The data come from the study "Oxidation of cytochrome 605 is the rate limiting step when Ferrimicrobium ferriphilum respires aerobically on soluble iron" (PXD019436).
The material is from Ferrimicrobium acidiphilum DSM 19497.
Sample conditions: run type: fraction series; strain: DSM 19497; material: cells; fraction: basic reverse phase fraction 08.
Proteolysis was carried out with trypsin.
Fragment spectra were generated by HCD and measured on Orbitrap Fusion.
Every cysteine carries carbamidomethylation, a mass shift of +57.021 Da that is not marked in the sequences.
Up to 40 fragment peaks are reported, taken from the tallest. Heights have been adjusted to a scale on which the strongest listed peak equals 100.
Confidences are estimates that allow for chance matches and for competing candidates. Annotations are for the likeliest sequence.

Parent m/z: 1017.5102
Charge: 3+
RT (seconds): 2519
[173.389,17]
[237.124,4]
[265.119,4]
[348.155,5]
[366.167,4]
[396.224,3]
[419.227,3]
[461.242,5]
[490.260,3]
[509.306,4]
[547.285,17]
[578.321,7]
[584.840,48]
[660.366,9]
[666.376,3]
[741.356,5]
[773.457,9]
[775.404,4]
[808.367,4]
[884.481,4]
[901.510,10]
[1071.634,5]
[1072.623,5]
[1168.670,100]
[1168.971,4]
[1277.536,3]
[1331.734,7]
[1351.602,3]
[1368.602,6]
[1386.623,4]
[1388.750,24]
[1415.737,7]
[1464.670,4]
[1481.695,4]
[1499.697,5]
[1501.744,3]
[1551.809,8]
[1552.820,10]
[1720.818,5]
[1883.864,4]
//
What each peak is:
419.227	y4
490.260	y5
547.285	y6
660.366	y7
773.457	y8
901.510	y9
1071.634	y11
1168.670	y12
584.840	y12++
1331.734	y13
666.376	y13++
1388.750	y14
1551.809	y15
265.119	b2
366.167	b3
578.321	b5
1386.623	b13
1499.697	b14
884.481	y9-NH3
348.155	b3-H2O
461.242	b4-H2O
775.404	b7-H2O
1368.602	b13-H2O
1481.695	b14-H2O
237.124	a2
396.224	internal-PGLQ
509.306	internal-PGLQL
1552.820	y15 iso1
Match: TYTLVNTGSTSCTLYGYPGLQLLGASGQK
Conf.: very high
Alternatives: nothing close
PTMs: only the fixed ones; Intensity explained: 83%; Bond coverage: 15 of 28; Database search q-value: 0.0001; Protein: DUF4232 domain-containing protein (FEAC_03240, A0A0D8FYV9); Protein positions: 93-121; Order not shown by the fragments: T1-Y2, L4-V5, N6-T13, G19-L20, S26-K29